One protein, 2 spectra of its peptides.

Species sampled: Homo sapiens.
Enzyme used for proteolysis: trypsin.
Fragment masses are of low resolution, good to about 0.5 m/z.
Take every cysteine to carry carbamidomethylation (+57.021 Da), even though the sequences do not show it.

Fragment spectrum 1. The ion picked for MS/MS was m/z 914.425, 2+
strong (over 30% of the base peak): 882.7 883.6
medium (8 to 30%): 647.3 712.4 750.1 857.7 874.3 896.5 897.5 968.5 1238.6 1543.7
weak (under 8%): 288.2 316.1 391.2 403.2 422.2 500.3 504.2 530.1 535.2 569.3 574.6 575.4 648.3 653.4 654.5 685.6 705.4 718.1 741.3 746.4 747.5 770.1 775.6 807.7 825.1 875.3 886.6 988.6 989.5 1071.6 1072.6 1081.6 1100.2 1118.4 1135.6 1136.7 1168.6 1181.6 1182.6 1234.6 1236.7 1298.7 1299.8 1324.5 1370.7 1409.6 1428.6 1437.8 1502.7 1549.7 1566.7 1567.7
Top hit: DVDEAYM[Oxidation]NKVE[Methyl]LESR
Assignment confidence: probable
Marked peaks: 391.2 (y3 +ESR); 504.2 (y4 +L); 647.3 (y5 +E[Methyl]); 746.4 (y6 +V); 874.3 (y7 +K); 988.6 (y8 +N); 1135.6 (y9 +M[Oxidation]); 1298.7 (y10 +Y); 685.6 (y11++ +A); 750.1 (y12++ +E); 807.7 (y13++ +D); 1181.6 (b10); 1437.8 (b12 +E[Methyl]L); 1566.7 (b13 +E); 875.3 (y7 M+1); 989.5 (y8 M+1); 1136.7 (y9 M+1); 1182.6 (b10 M+1); 1299.8 (y10 M+1); 1567.7 (b13 M+1)

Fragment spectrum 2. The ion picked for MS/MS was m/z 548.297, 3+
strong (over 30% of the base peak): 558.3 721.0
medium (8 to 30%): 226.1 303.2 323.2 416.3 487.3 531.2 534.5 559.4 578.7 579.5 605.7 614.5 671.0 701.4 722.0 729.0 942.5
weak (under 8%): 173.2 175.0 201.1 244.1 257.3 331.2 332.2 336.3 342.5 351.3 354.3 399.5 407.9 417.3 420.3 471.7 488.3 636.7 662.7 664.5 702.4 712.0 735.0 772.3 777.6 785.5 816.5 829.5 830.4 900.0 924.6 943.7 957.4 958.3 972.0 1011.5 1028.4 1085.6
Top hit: DANAKLSELE[Methyl]AALQR
Assignment confidence: probable
Marked peaks: 175.0 (y1 +R); 303.2 (y2 +Q); 416.3 (y3 +L); 487.3 (y4 +A); 558.3 (y5 +A); 701.4 (y6 +E[Methyl]); 407.9 (y7++ +L); 729.0 (y13++); 829.5 (b8); 942.5 (b9 +L); 471.7 (b9++); 1085.6 (b10 +E[Methyl]); 578.7 (b11++ +A); 614.5 (b12++ +A); 671.0 (b13++ +L); 735.0 (b14++ +Q); 534.5 (b10-H2O++); 605.7 (b12-H2O++ or b12-NH3++); 417.3 (y3 M+1); 488.3 (y4 M+1); 559.4 (y5 M+1); 702.4 (y6 M+1); 830.4 (b8 M+1)

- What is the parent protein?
  Keratin, type II cytoskeletal 8 (KRT8, P05787).

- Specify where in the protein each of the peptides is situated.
  DVDEAYMNKVELESR (199-213), DANAKLSELEAALQR (348-362).

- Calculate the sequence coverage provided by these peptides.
  30 of 483 residues, which is 6%.